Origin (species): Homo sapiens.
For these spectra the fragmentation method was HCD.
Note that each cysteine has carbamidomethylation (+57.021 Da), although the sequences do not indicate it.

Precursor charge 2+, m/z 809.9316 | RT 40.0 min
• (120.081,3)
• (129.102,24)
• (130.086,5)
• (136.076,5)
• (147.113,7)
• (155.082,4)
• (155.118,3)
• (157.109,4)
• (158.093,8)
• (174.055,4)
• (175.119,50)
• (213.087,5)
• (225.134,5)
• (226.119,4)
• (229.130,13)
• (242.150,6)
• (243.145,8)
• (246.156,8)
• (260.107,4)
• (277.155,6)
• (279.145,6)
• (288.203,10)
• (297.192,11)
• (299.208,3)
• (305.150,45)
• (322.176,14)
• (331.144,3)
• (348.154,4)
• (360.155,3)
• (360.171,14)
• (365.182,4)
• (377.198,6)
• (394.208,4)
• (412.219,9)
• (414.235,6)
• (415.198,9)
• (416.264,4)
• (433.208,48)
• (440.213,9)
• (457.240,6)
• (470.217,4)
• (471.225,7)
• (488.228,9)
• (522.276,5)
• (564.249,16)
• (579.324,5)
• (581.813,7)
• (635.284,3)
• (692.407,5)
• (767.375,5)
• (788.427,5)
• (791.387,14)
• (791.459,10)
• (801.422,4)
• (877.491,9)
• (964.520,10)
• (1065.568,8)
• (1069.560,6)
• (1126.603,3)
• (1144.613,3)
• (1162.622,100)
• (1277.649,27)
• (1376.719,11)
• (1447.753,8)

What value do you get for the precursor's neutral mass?
Take the m/z, subtract 1.00728, multiply what remains by 2, and you get 1617.849 Da.

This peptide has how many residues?
Length: 15 residues.

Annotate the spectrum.
m/z 175.119: y1 +R
m/z 246.156: y2 +A
m/z 416.264: y4 +GL
m/z 579.324: y5 +Y
m/z 692.407: y6 +L
m/z 877.491: y8 +GQ
m/z 964.520: y9 +S
m/z 1065.568: y10 +T
m/z 1162.622: y11 +P
m/z 581.813: y11++
m/z 1277.649: y12 +D
m/z 1376.719: y13 +V
m/z 1447.753: y14 +A
m/z 243.145: b2 +[Carbamyl]-KA
m/z 457.240: b4 +VD
m/z 157.109: y1-H2O
m/z 158.093: y1-NH3
m/z 229.130: y2-NH3
m/z 1144.613: y11-H2O
m/z 225.134: b2-H2O
m/z 226.119: b2-NH3
m/z 440.213: b4-NH3
m/z 801.422: prec-NH3++
m/z 213.087: int. DP
m/z 242.150: int. QL
m/z 277.155: int. LY
m/z 136.076: immonium Y

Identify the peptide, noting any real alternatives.
  [Carbamyl]-KAVDPTSGQLYGLAR - near certain

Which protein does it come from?
Nuclear pore membrane glycoprotein 210 (NUP210, Q8TEM1), residues 1258 to 1272.

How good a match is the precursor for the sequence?
The mass error is +0.7 ppm, as the calculated m/z is 809.9310.

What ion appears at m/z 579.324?
The peak at m/z 579.324 is assigned to y5, which represents the last 5 residues (YGLAR), charge 1+.

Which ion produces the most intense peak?
At m/z 1162.622: y11, corresponding to the last 11 residues (PTSGQLYGLAR), charge 1+.